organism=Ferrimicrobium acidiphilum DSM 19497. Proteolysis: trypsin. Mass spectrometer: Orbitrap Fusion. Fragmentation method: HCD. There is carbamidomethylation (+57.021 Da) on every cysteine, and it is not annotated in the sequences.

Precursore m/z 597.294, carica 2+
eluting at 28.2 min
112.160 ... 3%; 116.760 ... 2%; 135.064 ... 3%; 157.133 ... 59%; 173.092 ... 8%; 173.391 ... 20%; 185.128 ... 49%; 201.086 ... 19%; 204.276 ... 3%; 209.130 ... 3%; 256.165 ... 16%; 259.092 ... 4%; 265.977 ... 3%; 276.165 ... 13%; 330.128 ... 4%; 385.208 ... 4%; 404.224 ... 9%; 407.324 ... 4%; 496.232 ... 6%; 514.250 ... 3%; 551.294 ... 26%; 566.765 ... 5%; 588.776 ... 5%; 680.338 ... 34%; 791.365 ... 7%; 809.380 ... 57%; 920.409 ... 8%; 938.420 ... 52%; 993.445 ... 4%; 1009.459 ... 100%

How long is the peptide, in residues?
The peptide has 10 residues.

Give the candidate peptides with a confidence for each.
  ALAEEEFQTR, probability 0.99

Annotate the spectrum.
1009.459 y8
157.133 a2
809.380 y6
938.420 y7
185.128 b2
680.338 y5
551.294 y4
201.086 int. AE
256.165 b3
276.165 y2
404.224 y3
920.409 y7-H2O
173.092 int. AE-CO
791.365 y6-H2O
588.776 parent-NH3++
330.128 int. AEE
385.208 b4
259.092 int. EE
514.250 b5